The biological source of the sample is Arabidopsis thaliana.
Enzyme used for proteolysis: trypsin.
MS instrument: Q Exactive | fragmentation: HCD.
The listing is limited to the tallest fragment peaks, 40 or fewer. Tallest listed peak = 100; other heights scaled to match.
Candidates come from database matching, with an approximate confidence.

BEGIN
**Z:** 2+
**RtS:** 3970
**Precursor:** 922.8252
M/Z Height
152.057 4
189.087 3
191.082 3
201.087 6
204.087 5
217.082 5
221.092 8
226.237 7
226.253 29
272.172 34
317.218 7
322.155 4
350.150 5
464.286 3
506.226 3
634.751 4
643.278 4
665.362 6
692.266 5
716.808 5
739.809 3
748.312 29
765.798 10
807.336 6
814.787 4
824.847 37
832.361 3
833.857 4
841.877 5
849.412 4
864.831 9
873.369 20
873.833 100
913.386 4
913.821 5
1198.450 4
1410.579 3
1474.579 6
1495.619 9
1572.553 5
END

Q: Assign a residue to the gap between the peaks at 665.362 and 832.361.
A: The step is 166.999; serine (S) with phosphorylation has residue mass 166.998 and matches it.

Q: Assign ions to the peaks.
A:
317.218 y3 +GLK
464.286 y4 +F
665.362 y7 +GSG
832.361 y8 +S[+79.9663]
814.787 y14(2+)
217.082 b2 +SE
849.412 y9-98
634.751 y12-98(2+)
692.266 y13-98(2+)
765.798 y14-98(2+)
189.087 a2
873.833 precursor-98(2+)
913.821 precursor-18(2+)

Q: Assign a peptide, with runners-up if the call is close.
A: SEFDS[+79.9663]DHDS[+79.9663]GSGFGLK 0.95